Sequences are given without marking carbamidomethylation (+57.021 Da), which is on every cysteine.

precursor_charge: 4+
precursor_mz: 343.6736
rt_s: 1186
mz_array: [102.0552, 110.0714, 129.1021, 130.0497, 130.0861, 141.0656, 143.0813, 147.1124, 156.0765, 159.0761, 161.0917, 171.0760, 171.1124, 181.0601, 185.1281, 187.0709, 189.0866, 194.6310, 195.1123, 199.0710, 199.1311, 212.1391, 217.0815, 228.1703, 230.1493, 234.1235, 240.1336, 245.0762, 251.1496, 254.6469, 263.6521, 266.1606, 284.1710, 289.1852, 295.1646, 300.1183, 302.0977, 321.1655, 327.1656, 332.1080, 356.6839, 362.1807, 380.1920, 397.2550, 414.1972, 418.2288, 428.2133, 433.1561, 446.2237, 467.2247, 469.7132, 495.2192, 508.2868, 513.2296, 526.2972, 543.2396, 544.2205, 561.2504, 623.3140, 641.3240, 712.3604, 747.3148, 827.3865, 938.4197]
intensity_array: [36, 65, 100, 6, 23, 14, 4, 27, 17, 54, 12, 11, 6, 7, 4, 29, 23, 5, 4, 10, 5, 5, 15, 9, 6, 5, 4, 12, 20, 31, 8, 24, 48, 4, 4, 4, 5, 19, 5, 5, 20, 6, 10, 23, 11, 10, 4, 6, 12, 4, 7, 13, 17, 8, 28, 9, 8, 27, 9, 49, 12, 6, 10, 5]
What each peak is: 102.0552 -> immonium E, 110.0714 -> immonium H, 129.1021 -> y1-18, 130.0861 -> y1-17, 147.1124 -> y1, 159.0761 -> int DA-28, 161.0917 -> int TS-28, 171.0760 -> int TS-18, 187.0709 -> int DA, 189.0866 -> int TS, 199.0710 -> int SE-18, 199.1311 -> y3^2, 212.1391 -> int KT-18, 217.0815 -> int SE, 228.1703 -> b2, 230.1493 -> int KT, 245.0762 -> int ED, 251.1496 -> int LH, 254.6469 -> y4-18^2, 263.6521 -> y4^2, 266.1606 -> y2-18, 284.1710 -> y2, 302.0977 -> int DAD, 321.1655 -> y5^2, 332.1080 -> int SED, 356.6839 -> y6^2, 362.1807 -> int ELH-18, 380.1920 -> int ELH, 397.2550 -> y3, 414.1972 -> y7^2, 433.1561 -> int TSED, 446.2237 -> int KTSE, 469.7132 -> y8-18^2, 495.2192 -> int DELH, 508.2868 -> y4-18, 513.2296 -> y9-18^2, 526.2972 -> y4, 623.3140 -> y5-18, 641.3240 -> y5, 712.3604 -> y6, 827.3865 -> y7, 938.4197 -> y8-18
First choice: VKTSEDADELHK 99%
Modifications: none
Molecular formula: C57H94N16O23
Monoisotopic mass: 1370.6678 Da
Mass error: -1.8 ppm
Cleavages seen: 8 of 11
Species: Homo sapiens
Stretches of unproven order: V1-K2, T3-E5

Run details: Species of origin: Homo sapiens. Proteins were subjected to digestion with trypsin. Fragmentation technique: HCD.